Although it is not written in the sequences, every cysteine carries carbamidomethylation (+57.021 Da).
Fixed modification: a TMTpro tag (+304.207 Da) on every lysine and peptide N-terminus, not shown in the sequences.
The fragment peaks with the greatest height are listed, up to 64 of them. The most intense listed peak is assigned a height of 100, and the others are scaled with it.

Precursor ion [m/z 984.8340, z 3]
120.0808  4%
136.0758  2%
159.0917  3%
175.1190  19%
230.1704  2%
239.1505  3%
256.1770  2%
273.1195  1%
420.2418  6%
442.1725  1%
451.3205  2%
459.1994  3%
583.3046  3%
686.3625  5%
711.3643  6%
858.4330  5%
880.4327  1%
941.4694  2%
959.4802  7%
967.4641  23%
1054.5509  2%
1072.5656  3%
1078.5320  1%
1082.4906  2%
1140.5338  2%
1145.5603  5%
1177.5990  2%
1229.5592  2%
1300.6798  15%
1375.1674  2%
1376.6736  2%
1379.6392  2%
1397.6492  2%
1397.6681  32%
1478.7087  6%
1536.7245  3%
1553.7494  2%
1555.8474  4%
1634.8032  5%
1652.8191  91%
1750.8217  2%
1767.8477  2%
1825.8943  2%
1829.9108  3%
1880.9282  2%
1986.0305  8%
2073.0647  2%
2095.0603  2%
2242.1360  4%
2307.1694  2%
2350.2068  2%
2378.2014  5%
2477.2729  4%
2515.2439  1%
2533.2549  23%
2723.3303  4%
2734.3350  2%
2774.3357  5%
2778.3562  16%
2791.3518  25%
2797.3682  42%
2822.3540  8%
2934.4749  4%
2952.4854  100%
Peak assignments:
- immonium F, 120.08
- immonium Y, 136.08
- immonium W, 159.09
- y1, 175.12
- internal VR, 256.18
- y2-NH3, 273.12
- b1, 420.24
- y3-NH3, 459.20
- b2, 583.30
- b3, 711.36
- b4, 858.43
- y7, 880.43
- b5-H2O, 941.47
- b5, 959.48
- y8, 967.46
- b6-H2O, 1054.55
- b6, 1072.57
- y9, 1082.49
- y10, 1229.56
- b8, 1300.68
- y12-H2O, 1379.64
- y12, 1397.65
- y13-NH3, 1536.72
- y13, 1553.75
- b10, 1555.85
- y14-H2O, 1634.80
- y14, 1652.82
- y15-NH3, 1750.82
- y15, 1767.85
- y16, 1880.93
- b14, 1986.03
- b15, 2073.06
- y18, 2095.06
- y19, 2242.14
- b17, 2307.17
- a18, 2350.21
- b18, 2378.20
- b19, 2477.27
- y21-H2O, 2515.24
- y21, 2533.25
- b21, 2778.36
- p, 2952.49
Match: DYQFTILDVRPAFDSFSAVWDR
Match probability: 0.99
PTMs: only the fixed ones; Molecular formula: C131[13C]7H199N31[15N]2O39; Calculated monoisotopic mass: 2951.4778 Da; Explained intensity: 71%; Cleavages seen: 18 of 21; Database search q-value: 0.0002; Order not shown by the fragments: P11-A12, F16-S17, W20-D21

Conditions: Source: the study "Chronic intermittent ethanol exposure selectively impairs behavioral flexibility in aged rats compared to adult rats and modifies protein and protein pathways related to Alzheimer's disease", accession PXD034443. The sample was prepared from Rattus norvegicus. The sample: material: hippocampus; time: young adult (8 weeks old at start); tmt mix: ethanol gavage and water gavage rats; fraction: 11. The peptides result from digestion with trypsin. Recorded on Q Exactive HF.